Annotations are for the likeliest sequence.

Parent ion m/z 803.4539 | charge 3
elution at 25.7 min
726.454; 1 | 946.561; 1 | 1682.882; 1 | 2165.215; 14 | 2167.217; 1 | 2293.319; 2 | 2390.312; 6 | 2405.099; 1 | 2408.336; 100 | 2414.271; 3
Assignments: 726.454 -> y6; 1682.882 -> b15; 2165.215 -> y19; 2293.319 -> y20; 2408.336 -> precursor
Interpretation: DKPTETLLNTVKDNLPIQIQK
Estimated probability: 60%

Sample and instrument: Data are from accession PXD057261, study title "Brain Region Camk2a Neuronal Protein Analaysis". Sampled organism(s): Mus musculus. Sample conditions: extract: BONCAT-labelled protein enrichment (DBCO beads). The protein sample was treated with trypsin for digestion. Spectrometer: timsTOF Pro.